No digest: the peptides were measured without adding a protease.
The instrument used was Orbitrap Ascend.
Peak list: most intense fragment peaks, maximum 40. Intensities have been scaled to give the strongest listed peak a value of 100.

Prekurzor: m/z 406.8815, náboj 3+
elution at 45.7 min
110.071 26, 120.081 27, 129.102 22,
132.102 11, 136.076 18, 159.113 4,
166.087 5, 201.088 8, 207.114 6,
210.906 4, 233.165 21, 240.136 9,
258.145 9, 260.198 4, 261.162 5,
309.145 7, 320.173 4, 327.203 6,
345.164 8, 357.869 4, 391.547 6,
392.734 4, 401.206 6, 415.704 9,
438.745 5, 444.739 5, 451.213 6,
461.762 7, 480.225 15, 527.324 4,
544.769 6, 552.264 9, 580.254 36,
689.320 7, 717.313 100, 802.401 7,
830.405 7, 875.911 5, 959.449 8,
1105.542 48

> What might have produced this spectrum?
RYMEHLEKI
Certainty: 99%
Alternatives: none

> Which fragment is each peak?
immonium H 110.071; y1 132.102; immonium Y 136.076; int. EK-H2O 240.136; int. EK 258.145; y2 260.198; b2 320.173; precursor-NH3³⁺ 401.206; b6²⁺ 415.704; b3 451.213; b7²⁺ 480.225; a4 552.264; b4 580.254; a5 689.320; b5 717.313; a6 802.401; b6 830.405; b7 959.449

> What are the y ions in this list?
y1 and y2.

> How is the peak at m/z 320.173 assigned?
For m/z 320.173, the assignment is b2: the first 2 residues (RY), charge 1+.

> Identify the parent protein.
Putative tyrosine carboxypeptidase MATCAP2 (MATCAP2, Q8NCT3), residues 497 to 505.

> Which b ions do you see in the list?
b2, b3, b4, b5, b6 and b7.